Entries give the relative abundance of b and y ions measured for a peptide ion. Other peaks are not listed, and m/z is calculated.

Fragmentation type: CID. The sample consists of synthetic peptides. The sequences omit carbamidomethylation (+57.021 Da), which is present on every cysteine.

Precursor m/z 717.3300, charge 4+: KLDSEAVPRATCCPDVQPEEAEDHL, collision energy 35
242.1863 1 b2
257.1188 1 y4^2
269.1608 1 y2
287.1476 1 b5^2
322.6661 1 b6^2
357.1587 1 y6^2
357.2133 1 b3
372.2003 2 b7^2
384.1878 2 y3
390.2155 1 b11^3
443.5591 1 b12^3
444.2453 1 b4
470.2064 49 y8^2
496.9026 1 b13^3
498.7773 4 b9^2
513.2303 4 y4
529.2535 2 b14^3
534.2357 8 y9^2
534.2958 8 b10^2
567.5959 13 b15^3
573.2878 1 b5
584.2675 9 y5
600.6187 23 b16^3
643.3049 16 b17^3
644.3250 10 b6
664.8350 12 b12^2
675.6558 2 b18^3
689.8097 3 y12^2
743.3934 3 b7
744.8503 52 b13^2
761.6842 3 b20^3
765.3441 1 y20^3
769.8250 2 y13^2
785.3632 4 b21^3
793.3767 1 b14^2
808.3583 2 y21^3
837.3690 1 y22^3
840.4462 1 b8
842.3527 3 y7
850.8902 85 b15^2
866.7197 1 b23^3
900.3642 36 y15^2
900.4244 36 b16^2
912.4061 6 b24^3
913.4059 3 y24^3
939.4054 85 y8
964.4537 100 b17^2
996.5472 1 b9
1062.4597 1 y18^2
1067.4640 8 y9
1067.5844 8 b10
1077.5013 6 b19^2
1111.9939 1 y19^2
1142.0226 3 b20^2
1147.5125 1 y20^2
1166.5323 1 y10
1168.6321 1 b11
1177.5413 1 b21^2
1255.5498 2 y22^2
1281.5593 1 y11
1299.5759 1 b23^2
1328.6627 1 b12
1369.6052 1 y24^2
1378.6121 1 y12
1538.6428 1 y13

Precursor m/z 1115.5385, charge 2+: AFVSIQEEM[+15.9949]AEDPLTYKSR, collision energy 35
318.1812 1 b3
390.2459 2 y3
405.2133 1 b4
518.2973 1 b5
553.3093 4 y4
554.7853 1 y9^2
590.3038 1 y10^2
646.3559 1 b6
654.3569 4 y5
728.3428 1 y12^2
767.4410 1 y6
775.3985 2 b7
856.8934 1 y14^2
864.4938 100 y7
904.4411 3 b8
956.9515 4 y16^2
979.5208 9 y8
984.9666 1 b17^2
1006.4857 4 y17^2
1028.4827 1 b18^2
1051.4764 10 b9
1108.5634 1 y9
1122.5135 1 b10
1179.6005 6 y10
1251.5562 4 b11
1326.6359 3 y11
1366.5831 21 b12
1455.6785 5 y12
1463.6359 1 b13
1576.7200 1 b14
1584.7211 2 y13
1677.7676 1 b15
1712.7795 2 y14
1825.8636 1 y15
1840.8309 1 b16
1912.8956 1 y16
1968.9259 1 b17

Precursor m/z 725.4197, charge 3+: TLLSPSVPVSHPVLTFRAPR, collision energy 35
215.1390 3 b2
250.1586 1 y4^2
272.1717 1 y2
323.6928 1 y5^2
328.2231 4 b3
343.2088 1 y3
374.2166 2 y6^2
415.2551 8 b4
480.2929 1 y8^2
499.3099 1 y4
512.3079 1 b5
528.8193 1 y9^2
597.3488 3 y10^2
599.3399 1 b6
608.3402 1 b12^2
646.3784 2 y5
690.3989 4 y12^2
698.4083 5 b7
738.9254 19 y13^2
747.4260 1 y6
764.9403 1 b15^2
788.4595 3 y14^2
795.4611 1 b8
838.4745 1 b16^2
860.5101 2 y7
880.5020 100 y16^2
894.5295 2 b9
916.5251 2 b17^2
924.0179 45 y17^2
952.0436 1 b18^2
980.5600 47 y18^2
981.5615 15 b10
1000.5700 2 b19^2
1037.1021 1 y19^2
1056.6312 1 y9
1118.6205 1 b11
1193.6902 1 y10
1215.6732 1 b12
1280.7222 1 y11
1427.8257 1 b14
1528.8734 1 b15

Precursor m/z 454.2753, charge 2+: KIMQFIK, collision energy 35
147.1128 8 y1
242.1863 5 b2
251.1463 1 b4^2
260.1969 5 y2
268.1656 1 y4^2
324.6805 1 b5^2
333.6858 1 y5^2
373.2268 3 b3
381.2226 1 b6^2
390.2278 2 y6^2
407.2653 8 y3
501.2854 2 b4
535.3239 8 y4
648.3538 9 b5
666.3643 100 y5
761.4379 25 b6
779.4484 95 y6

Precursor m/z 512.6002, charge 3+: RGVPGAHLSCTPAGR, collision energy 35
157.1028 1 b3^2
175.1190 1 y1
200.6188 1 y4^2
205.6292 1 b4^2
214.1299 2 b2
232.1404 1 y2
234.1399 1 b5^2
251.1426 2 y5^2
303.1775 1 y3
313.1983 3 b3
331.1580 3 y6^2
338.1879 100 b7^2
374.6740 1 y7^2
394.7299 37 b8^2
400.2303 17 y4
410.2510 1 b4
431.2160 5 y8^2
438.2459 33 b9^2
467.2725 4 b5
499.7455 12 y9^2
501.2780 30 y5
518.2613 1 b10^2
535.2640 1 y10^2
538.3096 43 b6
563.7747 1 y11^2
568.7851 3 b11^2
612.3011 7 y12^2
617.3115 1 b12^2
652.8300 5 b13^2
661.3086 92 y6
661.8353 92 y13^2
675.3685 23 b7
681.3408 3 b14^2
690.3461 3 y14^2
748.3406 70 y7
788.4526 1 b8
861.4247 23 y8
875.4846 1 b9
998.4836 1 y9
1035.5153 1 b10
1126.5422 1 y11
1136.5630 1 b11
1223.5950 1 y12

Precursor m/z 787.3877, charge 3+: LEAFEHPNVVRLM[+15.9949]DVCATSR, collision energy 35
243.1339 5 b2
262.1510 1 y2
297.6368 1 y5^2
314.1711 4 b3
347.1711 1 y6^2
363.1987 1 y3
364.1741 1 b6^2
434.2358 2 y4
461.2395 3 b4
478.2022 1 y8^2
519.2562 1 b9^2
568.7904 2 b10^2
590.2820 4 b5
594.2664 3 y5
612.7948 7 y10^2
662.3290 7 y11^2
693.3348 27 y6
703.3830 4 b12^2
711.8632 2 y12^2
727.3409 28 b6
768.8847 11 y13^2
776.9007 7 b13^2
808.3618 9 y7
817.4111 100 y14^2
824.3937 1 b7
834.4141 8 b14^2
883.9484 1 b15^2
885.9406 62 y15^2
938.4366 1 b8
950.4619 32 y16^2
955.3972 1 y8
963.9637 1 b16^2
999.4822 2 b17^2
1023.9960 10 y17^2
1037.5051 3 b9
1050.0061 2 b18^2
1059.5146 25 y18^2
1068.4812 2 y9
1093.5221 2 b19^2
1124.0359 1 y19^2
1136.5735 3 b10
1292.6746 1 b11
1323.6508 1 y11
1405.7587 1 b12
1770.8738 1 y15
1926.9200 1 b16

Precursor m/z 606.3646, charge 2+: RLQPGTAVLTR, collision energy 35
175.1190 15 y1
270.1924 6 b2
276.1666 6 y2
280.1818 1 y5^2
327.1901 3 b6^2
359.2163 1 y7^2
362.7086 2 b7^2
389.2507 8 y3
398.2510 34 b3
407.7427 3 y8^2
412.2429 6 b8^2
468.7849 2 b9^2
488.3191 6 y4
495.3038 2 b4
519.3087 7 b10^2
552.3253 5 b5
559.3562 7 y5
653.3729 9 b6
660.4039 3 y6
717.4254 8 y7
724.4100 43 b7
814.4781 92 y8
823.4785 100 b8
936.5625 66 b9
942.5367 35 y9
1037.6102 61 b10
1055.6207 61 y10

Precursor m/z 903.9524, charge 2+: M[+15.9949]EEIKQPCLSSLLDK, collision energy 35
262.1397 1 y2
277.0853 3 b2
375.2238 3 y3
388.2316 2 y7^2
406.1279 14 b3
436.7128 1 b7^2
468.2469 1 y8^2
488.3079 2 y4
519.2119 11 b4
573.2701 1 b9^2
575.3399 4 y5
644.8501 8 y11^2
647.3069 3 b5
660.3021 1 b11^2
662.3719 8 y6
701.3922 3 y12^2
716.8442 2 b12^2
765.9135 4 y13^2
773.3862 3 b13^2
775.3655 26 b6
775.4560 26 y7
830.4348 6 y14^2
830.8997 6 b14^2
872.4182 100 b7
935.4866 3 y8
1032.4489 62 b8
1032.5394 62 y9
1145.5330 5 b9
1160.5980 14 y10
1232.5649 1 b10
1288.6930 13 y11
1319.5970 1 b11
1401.7770 4 y12
1432.6810 1 b12
1530.8196 1 y13
1545.7651 2 b13
1659.8622 1 y14
1660.7921 2 b14